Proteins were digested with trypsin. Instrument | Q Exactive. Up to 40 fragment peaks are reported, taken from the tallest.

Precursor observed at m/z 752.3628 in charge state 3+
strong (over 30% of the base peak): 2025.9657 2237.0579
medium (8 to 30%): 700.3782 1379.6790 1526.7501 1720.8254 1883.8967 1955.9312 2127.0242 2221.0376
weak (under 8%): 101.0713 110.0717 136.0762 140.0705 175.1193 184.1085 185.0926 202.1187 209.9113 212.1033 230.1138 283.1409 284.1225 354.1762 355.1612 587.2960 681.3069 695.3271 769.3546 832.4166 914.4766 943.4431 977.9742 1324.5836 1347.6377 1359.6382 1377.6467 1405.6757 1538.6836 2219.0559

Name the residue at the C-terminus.
R, arginine.

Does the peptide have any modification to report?
No, none.

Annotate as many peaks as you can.
a1 101.0713, imm(H) 110.0717, imm(Y) 136.0762, y1 175.1193, a2 202.1187, b2-H2O 212.1033, b2 230.1138, b3-H2O 283.1409, b3-NH3 284.1225, b4-H2O 354.1762, b4-NH3 355.1612, y4 587.2960, y5 700.3782, b14-H2O++ 769.3546, y13++ 832.4166, y7 914.4766, y16++ 977.9742, b12-NH3 1324.5836, y11 1379.6790, y12 1526.7501, b14-NH3 1538.6836, y14 1720.8254, y15 1883.8967, y17 2025.9657, y18 2127.0242

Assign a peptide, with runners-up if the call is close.
* QTAAYGHFGRHDVDLPWER (near certain)

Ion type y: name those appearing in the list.
y1, y4, y5, y7, y11, y12, y13, y14, y15, y16, y17 and y18.

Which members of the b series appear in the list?
b2.

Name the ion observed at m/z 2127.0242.
m/z 2127.0242 is y18: the last 18 residues (TAAYGHFGRHDVDLPWER), charge 1+.

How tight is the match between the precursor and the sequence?
Theory gives m/z 752.3629; the error is then -0.1 ppm.